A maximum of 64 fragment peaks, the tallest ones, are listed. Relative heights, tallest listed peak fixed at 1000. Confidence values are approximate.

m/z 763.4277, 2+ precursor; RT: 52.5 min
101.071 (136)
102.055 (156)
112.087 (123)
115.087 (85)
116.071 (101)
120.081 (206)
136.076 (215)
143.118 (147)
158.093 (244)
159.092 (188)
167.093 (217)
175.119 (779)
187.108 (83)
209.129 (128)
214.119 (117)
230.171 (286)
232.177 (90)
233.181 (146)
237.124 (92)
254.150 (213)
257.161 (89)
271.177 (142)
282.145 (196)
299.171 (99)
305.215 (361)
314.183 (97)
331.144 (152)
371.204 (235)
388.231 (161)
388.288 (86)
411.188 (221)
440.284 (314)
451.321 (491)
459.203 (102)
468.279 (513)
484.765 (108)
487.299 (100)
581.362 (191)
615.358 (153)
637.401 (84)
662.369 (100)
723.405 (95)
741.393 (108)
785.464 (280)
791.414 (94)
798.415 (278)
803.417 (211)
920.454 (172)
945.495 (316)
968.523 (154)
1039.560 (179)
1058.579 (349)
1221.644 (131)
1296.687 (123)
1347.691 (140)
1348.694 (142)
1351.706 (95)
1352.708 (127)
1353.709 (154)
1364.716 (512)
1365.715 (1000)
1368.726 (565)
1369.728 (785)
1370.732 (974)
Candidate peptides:
* [TMTpro]-YLC[Carbamidomethyl]GLGAVGGVR (99%)
Modified residues: a TMTpro tag on the N-terminus and carbamidomethylation on C3; Elemental formula: C61[13C]7H113N17[15N]2O18S; Theoretical neutral mass: 1524.8407 Da; Precursor mass error: +0.1 ppm; Share of listed intensity explained: 38%; Bonds covered: 9 of 11; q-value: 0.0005; Source protein: Epiplakin (EPPK1, P58107); Position in protein: 925-936; Species: Homo sapiens; Precursor neutral mass: 1524.841 Da
Explained peaks: 112.087 (imm. R-17), 136.076 (imm. Y), 158.093 (y1-17), 175.119 (y1), 214.119 (VGG internal), 257.161 (y2-17), 299.171 (GLGA internal), 305.215 (tag ion), 314.183 (y3-17), 331.144 (LC[Carbamidomethyl]G internal), 371.204 (y4-17), 388.231 (y4), 440.284 (a1), 468.279 (b1), 487.299 (y5), 581.362 (b2), 615.358 (y7), 741.393 (b3), 785.464 (y9), 798.415 (b4), 945.495 (y10), 968.523 (b6), 1039.560 (b7), 1058.579 (y11)

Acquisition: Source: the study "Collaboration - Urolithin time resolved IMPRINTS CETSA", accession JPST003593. Source organism: Homo sapiens. Peptides were generated by digestion with trypsin. Peptides were fragmented with HCD and the spectra were recorded on Q Exactive.